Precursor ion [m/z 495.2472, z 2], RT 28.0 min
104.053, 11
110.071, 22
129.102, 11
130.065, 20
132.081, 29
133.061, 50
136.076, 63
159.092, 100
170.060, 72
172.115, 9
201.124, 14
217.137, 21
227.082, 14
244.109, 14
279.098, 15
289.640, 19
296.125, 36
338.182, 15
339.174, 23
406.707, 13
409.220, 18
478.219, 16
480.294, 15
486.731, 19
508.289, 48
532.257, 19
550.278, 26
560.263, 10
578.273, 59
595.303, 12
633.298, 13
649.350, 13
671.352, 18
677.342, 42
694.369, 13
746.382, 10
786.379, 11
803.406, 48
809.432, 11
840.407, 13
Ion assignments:
110.071,Imm-H
133.061,y(1)
136.076,Imm-Y
159.092,Imm-W
244.109,b(2)
279.098,y(2)-NH3
296.125,y(2)
338.182,int. THV
409.220,int. GLTH
486.731,precursor-NH3++
532.257,y(4)
595.303,b(5)
633.298,y(5)
694.369,b(6)
746.382,y(6)
786.379,y(7)-NH3
803.406,y(7)
Hits:
1) WGLTHVYN - 99%
Chemical formula: C47H64N12O12 | Theoretical neutral mass: 988.4767 Da | Mass error: +3.2 ppm | Share of listed intensity explained: 48% | Bond coverage: 7 of 7 | Source protein: Glycosyl hydrolase family 32 domain protein (Celly_0406, F0RIB5) | Taxon: Cellulophaga lytica | Specificity: one end was not made by the enzyme | Residues whose order the peaks leave open: none

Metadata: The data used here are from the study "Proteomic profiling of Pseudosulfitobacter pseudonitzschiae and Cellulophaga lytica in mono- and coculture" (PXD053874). Species in the dataset: Cellulophaga lytica and Pseudosulfitobacter pseudonitzschiae. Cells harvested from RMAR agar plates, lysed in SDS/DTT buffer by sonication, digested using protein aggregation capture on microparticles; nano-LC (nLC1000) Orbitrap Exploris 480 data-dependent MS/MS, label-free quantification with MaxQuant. The sample: material: cells from agar colonies; medium: RMAR agar (1.2% agar). enzyme=trypsin. Instrument: Orbitrap Exploris 480 (fragmentation by HCD).